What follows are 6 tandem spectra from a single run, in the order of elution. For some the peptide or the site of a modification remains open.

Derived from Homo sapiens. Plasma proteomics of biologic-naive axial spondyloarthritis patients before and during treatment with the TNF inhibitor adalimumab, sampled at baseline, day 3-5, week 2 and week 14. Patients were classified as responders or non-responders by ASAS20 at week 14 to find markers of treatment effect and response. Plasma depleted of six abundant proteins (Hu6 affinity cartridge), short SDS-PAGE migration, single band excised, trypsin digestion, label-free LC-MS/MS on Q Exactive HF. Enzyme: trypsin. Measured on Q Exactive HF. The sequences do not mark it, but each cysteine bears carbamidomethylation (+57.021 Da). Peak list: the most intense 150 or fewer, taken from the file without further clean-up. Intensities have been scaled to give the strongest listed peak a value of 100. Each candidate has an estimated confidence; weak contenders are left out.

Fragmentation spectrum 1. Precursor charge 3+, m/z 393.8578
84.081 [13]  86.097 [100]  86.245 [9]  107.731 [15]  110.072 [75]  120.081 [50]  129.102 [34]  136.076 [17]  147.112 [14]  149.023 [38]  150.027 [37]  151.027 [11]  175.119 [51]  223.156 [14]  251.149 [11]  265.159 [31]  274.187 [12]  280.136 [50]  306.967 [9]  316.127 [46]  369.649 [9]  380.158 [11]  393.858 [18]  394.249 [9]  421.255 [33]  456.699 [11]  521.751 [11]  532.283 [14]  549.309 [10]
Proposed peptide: HINIDQFVR and a calcium ion in place of two protons (+37.947 Da), position not fixed by the fragments, fairly confident
Protein: Apolipoprotein B-100 (APOB, P04114); Location: 2101-2109; Observed mass: 1178.552 Da
Identified fragments: immonium L/I = 86.097, immonium H = 110.072, immonium F = 120.081, y1 = 175.119, a2 = 223.156, b2 = 251.149, y2 = 274.187, b5²⁺ = 316.127, b6²⁺ = 380.158, prec³⁺ = 393.858, y3 = 421.255, y7-NH3²⁺ = 456.699, y8²⁺ = 521.751, y4-NH3 = 532.283, y4 = 549.309

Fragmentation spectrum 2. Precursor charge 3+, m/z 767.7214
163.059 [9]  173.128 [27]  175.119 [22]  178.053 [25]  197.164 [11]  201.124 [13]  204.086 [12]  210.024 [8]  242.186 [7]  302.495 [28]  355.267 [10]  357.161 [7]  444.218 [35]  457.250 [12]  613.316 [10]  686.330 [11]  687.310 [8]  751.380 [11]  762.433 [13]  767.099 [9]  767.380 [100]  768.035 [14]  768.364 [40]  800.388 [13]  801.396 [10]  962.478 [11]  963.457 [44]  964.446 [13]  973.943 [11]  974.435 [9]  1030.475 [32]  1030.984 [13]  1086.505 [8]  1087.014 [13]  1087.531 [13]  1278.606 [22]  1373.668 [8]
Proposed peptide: KLISVDTEHSN[+0.9840]IYLQN[+0.9840]GPDR, fairly confident
Elemental formula: C99H157N27O36; Cleavages seen: 10 of 19; Protein: Ceruloplasmin (CP, P00450); Location: 43-62; Observed mass: 2300.142 Da
Identified fragments: internal IS-CO = 173.128, y1 = 175.119, internal IS = 201.124, b2 = 242.186, b3 = 355.267, y4 = 444.218, b11²⁺ = 613.316, y6 = 687.310, b13²⁺ = 751.380, y7 = 800.388, y7 M+1 = 801.396, y8 = 963.457, y17²⁺ = 973.943, y18²⁺ = 1030.475, y18²⁺ M+1 = 1030.984, y19²⁺ = 1087.014, y11 = 1278.606

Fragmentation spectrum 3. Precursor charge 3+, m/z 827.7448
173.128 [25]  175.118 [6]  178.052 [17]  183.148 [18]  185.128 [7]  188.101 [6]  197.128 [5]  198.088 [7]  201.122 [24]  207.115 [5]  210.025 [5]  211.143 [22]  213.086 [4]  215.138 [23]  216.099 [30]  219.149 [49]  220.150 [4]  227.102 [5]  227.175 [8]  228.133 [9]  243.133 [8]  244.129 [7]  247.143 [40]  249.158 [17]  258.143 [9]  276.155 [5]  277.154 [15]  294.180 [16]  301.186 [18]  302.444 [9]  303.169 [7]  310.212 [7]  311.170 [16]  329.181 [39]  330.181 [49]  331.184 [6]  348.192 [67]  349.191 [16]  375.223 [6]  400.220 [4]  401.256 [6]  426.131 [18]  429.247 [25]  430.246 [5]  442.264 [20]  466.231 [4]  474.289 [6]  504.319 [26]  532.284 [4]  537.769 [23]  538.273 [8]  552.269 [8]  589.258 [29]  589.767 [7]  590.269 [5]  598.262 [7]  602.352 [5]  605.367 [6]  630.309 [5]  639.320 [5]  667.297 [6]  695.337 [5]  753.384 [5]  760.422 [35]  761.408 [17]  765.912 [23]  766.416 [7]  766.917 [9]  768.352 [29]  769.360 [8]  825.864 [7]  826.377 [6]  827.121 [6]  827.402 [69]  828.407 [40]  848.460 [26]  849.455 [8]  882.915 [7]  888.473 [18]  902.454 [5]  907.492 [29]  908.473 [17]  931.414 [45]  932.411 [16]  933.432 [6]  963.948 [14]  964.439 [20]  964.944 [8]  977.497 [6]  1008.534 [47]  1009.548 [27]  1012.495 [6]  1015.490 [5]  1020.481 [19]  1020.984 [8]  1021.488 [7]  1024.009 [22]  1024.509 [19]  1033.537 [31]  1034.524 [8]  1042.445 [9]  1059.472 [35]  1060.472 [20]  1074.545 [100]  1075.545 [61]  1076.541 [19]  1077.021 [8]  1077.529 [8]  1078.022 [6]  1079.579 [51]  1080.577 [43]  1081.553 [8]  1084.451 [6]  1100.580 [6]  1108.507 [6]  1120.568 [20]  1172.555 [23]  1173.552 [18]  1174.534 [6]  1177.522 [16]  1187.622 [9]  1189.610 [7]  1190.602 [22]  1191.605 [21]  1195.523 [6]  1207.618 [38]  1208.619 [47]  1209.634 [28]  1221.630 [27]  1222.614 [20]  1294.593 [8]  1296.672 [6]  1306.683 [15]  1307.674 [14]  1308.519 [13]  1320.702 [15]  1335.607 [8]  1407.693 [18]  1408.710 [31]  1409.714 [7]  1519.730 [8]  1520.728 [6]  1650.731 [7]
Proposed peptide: M[+15.9949]DYPKQTQ[+0.9840]VSVLPEGGETPLFK, tentative or M[+15.9949]DYPKQ[+0.9840]TQVSVLPEGGETPLFK, doubtful
The doubt is over which residue is modified.
Protein: Gelsolin (GSN, P06396); Location: 369-390; Observed mass: 2480.213 Da
Identified fragments (first sequence): y2-NH3 = 277.154, y2 = 294.180, b3 = 426.131, y4 = 504.319, y10²⁺ = 537.769, y10²⁺ M+1 = 538.273, b10-H2O²⁺ = 589.258, b10²⁺ = 598.262, y5 = 605.367, b12-H2O²⁺ = 695.337, y8 = 848.460, y9 = 977.497, y10 = 1074.545, y10 M+1 = 1075.545, y10 M+2 = 1076.541, b9 = 1108.507, b10-H2O = 1177.522, y11 = 1187.622, b10 = 1195.523, b11 = 1294.593, b12 = 1407.693

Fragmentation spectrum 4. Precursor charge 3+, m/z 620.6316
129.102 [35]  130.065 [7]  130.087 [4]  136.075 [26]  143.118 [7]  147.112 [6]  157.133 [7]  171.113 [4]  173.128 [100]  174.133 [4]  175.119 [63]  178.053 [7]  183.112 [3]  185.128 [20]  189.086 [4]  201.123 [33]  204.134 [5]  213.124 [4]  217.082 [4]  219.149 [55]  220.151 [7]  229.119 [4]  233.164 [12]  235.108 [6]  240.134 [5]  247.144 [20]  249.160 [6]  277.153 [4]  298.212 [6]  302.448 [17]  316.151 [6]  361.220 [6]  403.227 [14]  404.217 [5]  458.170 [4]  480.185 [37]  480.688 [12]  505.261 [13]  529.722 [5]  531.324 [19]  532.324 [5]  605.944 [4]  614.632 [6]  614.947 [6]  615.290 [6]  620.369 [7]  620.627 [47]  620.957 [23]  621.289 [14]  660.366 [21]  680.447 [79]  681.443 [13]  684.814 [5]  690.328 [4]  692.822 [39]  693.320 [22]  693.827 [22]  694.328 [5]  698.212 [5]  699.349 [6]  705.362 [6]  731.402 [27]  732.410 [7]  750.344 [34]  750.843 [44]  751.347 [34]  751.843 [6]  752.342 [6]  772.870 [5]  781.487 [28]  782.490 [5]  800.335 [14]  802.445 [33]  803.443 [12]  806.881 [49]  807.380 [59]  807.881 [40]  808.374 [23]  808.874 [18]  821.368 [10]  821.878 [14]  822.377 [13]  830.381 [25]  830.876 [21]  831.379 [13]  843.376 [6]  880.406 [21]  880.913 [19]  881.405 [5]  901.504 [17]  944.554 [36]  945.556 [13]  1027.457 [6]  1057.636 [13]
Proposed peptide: SLDFTELDVAAEKIDR with a potassium ion in place of a proton (+37.956 Da) (unlocalised), fairly confident
Protein: Angiotensinogen (AGT, P01019); Location: 229-244; Observed mass: 1858.873 Da
Identified fragments: a2 = 173.128, a2 M+1 = 174.133, y1 = 175.119, b2-H2O = 183.112, b2 = 201.123, b3 = 316.151, y3 = 403.227, y4 = 531.324, y4 M+1 = 532.324, prec-H2O³⁺ = 614.632, prec-NH3³⁺ = 614.947, prec³⁺ = 620.627, prec³⁺ M+1 = 620.957, prec³⁺ M+2 = 621.289, y5 = 660.366, y12-H2O²⁺ = 690.328, y6 = 731.402, y6 M+1 = 732.410, y13²⁺ = 772.870, y7 = 802.445, y7 M+1 = 803.443, y14-H2O²⁺ = 821.368, y14-NH3²⁺ = 821.878, y14-NH3²⁺ M+1 = 822.377, y14²⁺ = 830.381, y14²⁺ M+1 = 830.876, y14²⁺ M+2 = 831.379, b15²⁺ = 843.376, y8 = 901.504

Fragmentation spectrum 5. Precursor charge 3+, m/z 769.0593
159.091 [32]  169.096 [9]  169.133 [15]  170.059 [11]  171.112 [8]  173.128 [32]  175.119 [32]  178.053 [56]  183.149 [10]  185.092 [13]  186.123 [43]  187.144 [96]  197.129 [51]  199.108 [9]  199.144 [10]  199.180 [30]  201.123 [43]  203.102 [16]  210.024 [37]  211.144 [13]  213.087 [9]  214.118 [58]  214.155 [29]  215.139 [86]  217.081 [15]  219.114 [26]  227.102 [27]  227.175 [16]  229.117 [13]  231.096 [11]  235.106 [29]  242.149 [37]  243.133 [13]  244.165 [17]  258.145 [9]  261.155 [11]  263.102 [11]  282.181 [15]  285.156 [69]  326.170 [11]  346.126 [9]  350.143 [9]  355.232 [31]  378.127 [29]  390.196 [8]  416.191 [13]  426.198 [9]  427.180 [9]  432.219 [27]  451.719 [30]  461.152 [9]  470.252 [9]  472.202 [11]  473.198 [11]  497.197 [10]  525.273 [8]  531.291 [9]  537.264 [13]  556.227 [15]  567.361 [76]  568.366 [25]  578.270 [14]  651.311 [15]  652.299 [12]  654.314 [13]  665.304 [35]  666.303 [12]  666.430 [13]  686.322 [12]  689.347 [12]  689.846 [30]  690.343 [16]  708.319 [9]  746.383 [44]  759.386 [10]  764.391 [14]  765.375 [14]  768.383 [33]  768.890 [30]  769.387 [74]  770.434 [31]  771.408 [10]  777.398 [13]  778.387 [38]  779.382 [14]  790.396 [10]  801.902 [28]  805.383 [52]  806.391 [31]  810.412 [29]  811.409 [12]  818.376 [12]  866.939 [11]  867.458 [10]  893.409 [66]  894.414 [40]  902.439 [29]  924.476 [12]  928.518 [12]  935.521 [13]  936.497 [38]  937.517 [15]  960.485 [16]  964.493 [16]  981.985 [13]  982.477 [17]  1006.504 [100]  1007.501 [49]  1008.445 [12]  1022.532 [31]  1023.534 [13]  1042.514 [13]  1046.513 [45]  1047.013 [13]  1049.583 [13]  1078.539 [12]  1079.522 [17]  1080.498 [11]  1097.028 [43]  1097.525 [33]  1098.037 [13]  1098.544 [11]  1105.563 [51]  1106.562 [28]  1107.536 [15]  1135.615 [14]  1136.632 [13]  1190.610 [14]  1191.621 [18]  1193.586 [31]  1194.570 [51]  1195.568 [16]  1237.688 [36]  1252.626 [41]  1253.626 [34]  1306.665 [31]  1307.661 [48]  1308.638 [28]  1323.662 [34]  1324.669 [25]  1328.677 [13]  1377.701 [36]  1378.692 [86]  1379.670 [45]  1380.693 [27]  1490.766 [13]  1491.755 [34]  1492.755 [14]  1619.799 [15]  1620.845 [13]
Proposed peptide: ITENDIQIALDDAKIN[+0.9840]FNEK, fairly confident
Elemental formula: C100H161N25O37; Cleavages seen: 14 of 19; Protein: Apolipoprotein B-100 (APOB, P04114); Location: 2151-2170; Observed mass: 2304.156 Da
Identified fragments: a2 = 187.144, b2-H2O = 197.129, b2 = 215.139, y2-H2O = 258.145, b3-H2O = 326.170, internal IQI = 355.232, y3 = 390.196, internal ENDI = 472.202, y4 = 537.264, b5-NH3 = 556.227, y5 = 652.299, y11²⁺ = 654.314, b6 = 686.322, y12²⁺ = 689.846, y12²⁺ M+1 = 690.343, y13²⁺ = 746.383, y6 = 765.375, y14-NH3²⁺ = 801.902, y14²⁺ = 810.412, y15²⁺ = 866.939, y16²⁺ = 924.476, y8 = 964.493, b18-H2O²⁺ = 1006.504, y9 = 1079.522, y10 = 1194.570, y10 M+1 = 1195.568, y11 = 1307.661, b12-H2O = 1323.662, b12-H2O M+1 = 1324.669, y12 = 1378.692, y13 = 1491.755, y13 M+1 = 1492.755, y14 = 1619.799

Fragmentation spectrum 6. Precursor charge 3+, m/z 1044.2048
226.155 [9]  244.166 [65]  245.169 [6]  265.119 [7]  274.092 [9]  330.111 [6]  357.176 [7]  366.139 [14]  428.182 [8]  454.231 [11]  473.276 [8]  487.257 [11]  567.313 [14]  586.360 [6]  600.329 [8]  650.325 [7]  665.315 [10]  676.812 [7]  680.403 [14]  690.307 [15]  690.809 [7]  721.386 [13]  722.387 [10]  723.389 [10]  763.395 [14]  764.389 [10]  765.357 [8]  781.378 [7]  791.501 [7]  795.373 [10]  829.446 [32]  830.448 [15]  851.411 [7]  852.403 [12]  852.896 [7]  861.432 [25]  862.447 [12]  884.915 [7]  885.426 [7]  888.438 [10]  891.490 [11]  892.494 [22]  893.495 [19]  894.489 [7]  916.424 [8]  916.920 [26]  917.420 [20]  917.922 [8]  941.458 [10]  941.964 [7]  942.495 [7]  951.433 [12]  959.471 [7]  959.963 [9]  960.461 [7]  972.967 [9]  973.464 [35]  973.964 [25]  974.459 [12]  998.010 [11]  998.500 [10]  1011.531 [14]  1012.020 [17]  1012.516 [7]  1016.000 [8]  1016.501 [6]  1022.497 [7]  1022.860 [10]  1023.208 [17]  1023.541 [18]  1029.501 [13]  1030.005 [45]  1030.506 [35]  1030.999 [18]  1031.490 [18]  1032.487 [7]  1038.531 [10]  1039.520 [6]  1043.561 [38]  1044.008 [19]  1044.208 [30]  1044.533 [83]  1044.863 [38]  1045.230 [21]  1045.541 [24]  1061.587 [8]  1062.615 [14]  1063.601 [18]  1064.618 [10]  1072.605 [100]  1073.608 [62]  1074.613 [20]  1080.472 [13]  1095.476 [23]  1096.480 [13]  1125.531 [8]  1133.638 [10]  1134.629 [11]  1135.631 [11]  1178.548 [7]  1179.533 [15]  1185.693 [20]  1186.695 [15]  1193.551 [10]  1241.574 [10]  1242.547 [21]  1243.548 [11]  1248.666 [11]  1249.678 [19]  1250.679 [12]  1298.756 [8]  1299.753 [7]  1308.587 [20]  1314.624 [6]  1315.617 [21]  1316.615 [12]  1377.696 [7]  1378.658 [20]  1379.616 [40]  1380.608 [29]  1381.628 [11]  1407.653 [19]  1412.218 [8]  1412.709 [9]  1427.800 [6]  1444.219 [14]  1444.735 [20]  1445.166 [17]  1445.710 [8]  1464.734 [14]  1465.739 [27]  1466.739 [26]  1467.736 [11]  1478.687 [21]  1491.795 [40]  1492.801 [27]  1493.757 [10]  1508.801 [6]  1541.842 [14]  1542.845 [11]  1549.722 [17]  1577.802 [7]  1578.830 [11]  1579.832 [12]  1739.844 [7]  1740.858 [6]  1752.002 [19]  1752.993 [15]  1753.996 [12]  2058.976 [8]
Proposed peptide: FRVVSM[+15.9949]DEN[+0.9840]FHPLNELIPLVYIQDPK, confident
Elemental formula: C144H220N34O42S; Cleavages seen: 13 of 25; Protein: Alpha-2-macroglobulin (A2M, P01023); Location: 146-171; Observed mass: 3129.593 Da
Identified fragments: y2-H2O = 226.155, y2 = 244.166, y2 M+1 = 245.169, internal LNE = 357.176, internal PLNE = 454.231, internal PLVY = 473.276, y4 = 487.257, internal PLNEL = 567.313, internal PLVYI = 586.360, y5 = 600.329, internal PLNELI = 680.403, b11²⁺ = 690.307, b11²⁺ M+1 = 690.809, y6 = 763.395, b13²⁺ = 795.373, b7 = 851.411, b14²⁺ = 852.403, b15²⁺ = 916.920, b15²⁺ M+1 = 917.420, b15²⁺ M+2 = 917.922, b16²⁺ = 973.464, b16²⁺ M+1 = 973.964, b16²⁺ M+2 = 974.459, b17²⁺ = 1030.005, b17²⁺ M+1 = 1030.506, b17²⁺ M+2 = 1030.999, prec-NH3³⁺ = 1038.531, prec³⁺ = 1044.208, prec³⁺ M+1 = 1044.533, prec³⁺ M+2 = 1044.863, y9 = 1072.605, y9 M+1 = 1073.608, y9 M+2 = 1074.613, b9 = 1095.476, b9 M+1 = 1096.480, b10-CH4SO = 1178.548, y10 = 1185.693, y10 M+1 = 1186.695, b10 = 1242.547, b10 M+1 = 1243.548, y11 = 1298.756, y11 M+1 = 1299.753, b23-H2O²⁺ = 1377.696, b11 = 1379.616, b11 M+1 = 1380.608, y12 = 1427.800, b24²⁺ = 1444.219, y13 = 1541.842, y13 M+1 = 1542.845, y15 = 1752.002, y15 M+1 = 1752.993, y15 M+2 = 1753.996, b17 = 2058.976